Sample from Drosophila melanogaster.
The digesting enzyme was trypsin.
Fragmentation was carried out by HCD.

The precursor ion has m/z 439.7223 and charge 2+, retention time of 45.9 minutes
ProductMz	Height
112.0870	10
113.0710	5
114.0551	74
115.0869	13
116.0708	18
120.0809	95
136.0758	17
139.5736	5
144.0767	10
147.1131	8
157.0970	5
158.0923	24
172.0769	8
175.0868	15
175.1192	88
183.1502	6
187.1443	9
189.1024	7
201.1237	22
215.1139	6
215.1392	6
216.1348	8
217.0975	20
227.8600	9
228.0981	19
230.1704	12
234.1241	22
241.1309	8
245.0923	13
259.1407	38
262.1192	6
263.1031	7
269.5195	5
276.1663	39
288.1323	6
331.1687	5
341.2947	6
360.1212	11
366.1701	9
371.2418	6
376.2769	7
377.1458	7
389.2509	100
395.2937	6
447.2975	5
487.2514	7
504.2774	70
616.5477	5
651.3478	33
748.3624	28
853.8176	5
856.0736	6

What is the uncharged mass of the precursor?
It comes to 877.430 Da, via (m/z − 1.00728) × 2.

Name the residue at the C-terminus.
The residue is arginine (R).

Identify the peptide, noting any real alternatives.
#1 [+42.0106]-ANFDLTR, high

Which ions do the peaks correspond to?
175.1192 y1 | 276.1663 y2 | 389.2509 y3 | 504.2774 y4 | 651.3478 y5 | 114.0551 b1 | 228.0981 b2 | 158.0923 y1-NH3 | 259.1407 y2-NH3 | 371.2418 y3-H2O | 487.2514 y4-NH3 | 748.3624 y6-NH3 | 187.1443 internal-LT-CO | 215.1392 internal-LT | 234.1241 internal-NF-CO | 262.1192 internal-NF | 263.1031 internal-FD | 377.1458 internal-NFD | 112.0870 imm. R-NH3 | 120.0809 imm. F

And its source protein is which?
Eukaryotic translation initiation factor 3 subunit E (eIF3e, O77410), residues 2 to 8.

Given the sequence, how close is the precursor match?
The deviation from the calculated m/z of 439.7220 is +0.8 ppm.